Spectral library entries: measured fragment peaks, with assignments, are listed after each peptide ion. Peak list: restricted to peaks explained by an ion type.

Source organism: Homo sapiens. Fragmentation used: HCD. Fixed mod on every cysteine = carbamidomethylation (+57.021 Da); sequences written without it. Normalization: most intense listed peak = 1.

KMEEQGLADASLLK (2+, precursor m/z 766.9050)
129.102|1.000 "y(1)-H2O"
130.086|0.287 "y(1)-NH3"
147.113|0.610 "y(1)"
241.082|0.060 "internal-EE-H2O"
242.186|0.075 "y(2)-H2O"
243.116|0.062 "b(2)-NH3"
258.109|0.079 "internal-EQ"
259.092|0.059 "internal-EE"
260.143|0.124 "b(2)"
260.197|0.451 "y(2)"
261.091|0.127 "internal-ME"
315.129|0.065 "internal-EQG"
371.174|0.131 "b(3)-H2O"
373.281|0.106 "y(3)"
387.152|0.075 "internal-EEQ"
389.185|0.150 "b(3)"
390.132|0.059 "internal-MEE"
460.312|0.156 "y(4)"
501.730|0.062 "b(9)++"
518.228|0.096 "b(4)"
531.350|0.321 "y(5)"
646.284|0.090 "b(5)"
646.373|0.103 "y(6)"
703.304|0.119 "b(6)"
717.415|0.247 "y(7)"
757.895|0.092 "prec-H2O++"
816.392|0.179 "b(7)"
830.488|0.103 "y(8)"
887.422|0.132 "b(8)"
887.512|0.389 "y(9)"
998.540|0.109 "y(10)-NH3"
1002.454|0.241 "b(9)"
1073.490|0.143 "b(10)"
1142.516|0.287 "b(11)-H2O"
1144.625|0.204 "y(11)"
1160.525|0.307 "b(11)"
1255.595|0.168 "b(12)-H2O"
1256.580|0.092 "b(12)-NH3"
1273.622|0.322 "b(12)"
1404.705|0.223 "y(13)"
Assignment confidence: firm, 99%

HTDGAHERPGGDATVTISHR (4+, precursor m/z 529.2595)
110.072|0.218 "Imm-H"
158.093|0.030 "y(1)-NH3"
175.120|0.284 "y(1)"
212.103|0.026 "internal-PGG"
239.115|0.035 "b(2)"
256.652|0.030 "y(4)++"
298.171|0.018 "y(5)-H2O++"
307.176|0.070 "y(5)++"
312.180|0.355 "y(2)"
382.188|0.031 "y(3)-NH3"
399.212|0.896 "y(3)"
482.207|0.018 "b(5)"
512.298|0.523 "y(4)"
595.331|0.040 "y(5)-H2O"
596.320|0.041 "y(5)-NH3"
613.346|1.000 "y(5)"
701.816|0.031 "b(14)++"
705.344|0.033 "prec+++"
712.415|0.164 "y(6)"
880.948|0.017 "y(17)++"
884.503|0.061 "y(8)"
938.464|0.033 "y(18)++"
988.996|0.029 "y(19)++"
Assignment confidence: firm, 99%

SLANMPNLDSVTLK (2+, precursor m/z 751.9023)
129.102|0.015 "y(1)-H2O"
147.113|0.027 "y(1)"
173.129|0.234 "a(2)"
186.088|0.102 "internal-AN"
201.124|0.206 "b(2)"
218.097|0.023 "internal-NM-CO"
246.091|0.016 "internal-NM"
272.161|0.082 "b(3)"
317.129|0.037 "internal-ANM"
361.245|0.064 "y(3)"
368.195|0.022 "b(4)-H2O"
369.177|0.030 "b(4)-NH3"
386.206|0.101 "b(4)"
440.213|0.024 "internal-PNLD"
499.241|0.028 "b(5)-H2O"
500.221|0.100 "b(5)-NH3"
517.248|0.209 "b(5)"
547.348|0.060 "y(5)"
662.374|0.030 "y(6)"
775.464|0.028 "y(7)"
889.506|0.028 "y(8)"
986.557|1.000 "y(9)"
1117.593|0.101 "y(10)"
1231.635|0.081 "y(11)"
1302.675|0.024 "y(12)"
Assignment confidence: firm, 99%